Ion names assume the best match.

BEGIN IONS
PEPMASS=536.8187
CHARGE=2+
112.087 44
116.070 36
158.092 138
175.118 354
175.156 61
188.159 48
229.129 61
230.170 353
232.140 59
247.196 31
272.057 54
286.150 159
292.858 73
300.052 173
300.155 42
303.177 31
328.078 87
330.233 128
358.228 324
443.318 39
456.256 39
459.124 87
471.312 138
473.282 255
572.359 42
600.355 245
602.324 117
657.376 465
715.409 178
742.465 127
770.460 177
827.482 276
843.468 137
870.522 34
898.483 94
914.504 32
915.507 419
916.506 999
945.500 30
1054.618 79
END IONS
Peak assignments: 175.12 = y1 +R; 303.18 = y3 +GA; 473.28 = y5 +GL; 602.32 = y6 +E; 715.41 = y7 +I; 358.23 = b1 +[+229.1629]-Q; 471.31 = b2 +I; 600.36 = b3 +E; 657.38 = b4 +G; 770.46 = b5 +L; 827.48 = b6 +G; 158.09 = y1-NH3; 229.13 = y2-NH3; 286.15 = y3-NH3; 456.26 = y5-NH3; 330.23 = a1; 443.32 = a2; 572.36 = a3; 742.47 = a5; 300.16 = internal IEG; 112.09 = imm. R-NH3; 230.17 = intact tag
Proposed peptides: {"[+229.1629]-QIEGLGAR": 0.99}
Modified residues: a TMT 6/10/11-plex tag on the N-terminus
Chemical formula: C43[13C]4H82N13[15N]O14
Theoretical neutral mass: 1071.6239 Da
Precursor error: -1.0 ppm
Organism: Mus musculus

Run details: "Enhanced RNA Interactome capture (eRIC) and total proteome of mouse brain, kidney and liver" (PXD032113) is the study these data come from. This one is from Mus musculus. Sample details: strain: C57BL/6J; genotype: wild type. The proteins were cleaved with trypsin. Instrument of acquisition: Orbitrap Fusion Lumos.